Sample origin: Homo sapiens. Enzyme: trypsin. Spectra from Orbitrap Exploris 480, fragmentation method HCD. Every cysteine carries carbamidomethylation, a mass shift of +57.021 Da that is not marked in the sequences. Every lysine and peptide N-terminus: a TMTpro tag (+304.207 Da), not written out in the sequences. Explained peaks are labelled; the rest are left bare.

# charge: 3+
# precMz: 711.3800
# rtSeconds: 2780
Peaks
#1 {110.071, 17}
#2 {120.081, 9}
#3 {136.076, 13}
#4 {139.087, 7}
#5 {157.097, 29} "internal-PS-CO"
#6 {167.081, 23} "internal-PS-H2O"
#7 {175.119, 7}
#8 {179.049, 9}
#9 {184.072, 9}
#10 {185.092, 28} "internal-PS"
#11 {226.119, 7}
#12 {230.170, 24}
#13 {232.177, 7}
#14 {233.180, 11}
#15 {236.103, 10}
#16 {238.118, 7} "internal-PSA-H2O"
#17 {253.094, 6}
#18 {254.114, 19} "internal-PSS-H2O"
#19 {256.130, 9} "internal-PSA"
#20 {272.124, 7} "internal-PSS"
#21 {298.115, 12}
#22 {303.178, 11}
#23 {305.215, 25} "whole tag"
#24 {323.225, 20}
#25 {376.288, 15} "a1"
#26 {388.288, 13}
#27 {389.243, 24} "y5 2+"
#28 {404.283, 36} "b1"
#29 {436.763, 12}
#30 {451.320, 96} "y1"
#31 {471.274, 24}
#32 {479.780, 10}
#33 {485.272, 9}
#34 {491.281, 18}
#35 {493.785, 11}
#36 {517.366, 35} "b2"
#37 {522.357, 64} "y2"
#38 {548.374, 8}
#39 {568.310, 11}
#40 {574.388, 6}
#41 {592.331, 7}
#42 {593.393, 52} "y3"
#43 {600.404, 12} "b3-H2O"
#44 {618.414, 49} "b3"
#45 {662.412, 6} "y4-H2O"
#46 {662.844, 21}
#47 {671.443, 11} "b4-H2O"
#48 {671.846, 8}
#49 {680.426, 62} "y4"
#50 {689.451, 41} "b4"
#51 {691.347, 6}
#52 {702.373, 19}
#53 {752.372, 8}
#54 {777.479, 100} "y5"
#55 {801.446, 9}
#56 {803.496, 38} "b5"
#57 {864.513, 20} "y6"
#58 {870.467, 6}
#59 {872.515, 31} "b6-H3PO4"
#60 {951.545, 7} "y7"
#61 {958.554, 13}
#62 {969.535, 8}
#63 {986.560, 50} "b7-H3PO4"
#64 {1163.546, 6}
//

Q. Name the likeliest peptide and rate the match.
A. VLTANS[+79.9663]NPSSPSAAK
Confidence: very strong

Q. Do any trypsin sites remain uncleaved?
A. Zero missed sites.

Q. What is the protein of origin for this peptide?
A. MRG/MORF4L-binding protein (MRGBP, Q9NV56), residues 186 to 200.

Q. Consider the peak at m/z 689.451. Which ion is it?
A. Ion b4 is the peak at m/z 689.451: the first 4 residues (VLTA), charge 1+.

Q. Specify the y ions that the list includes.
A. y1, y2, y3, y4, y5, y6 and y7.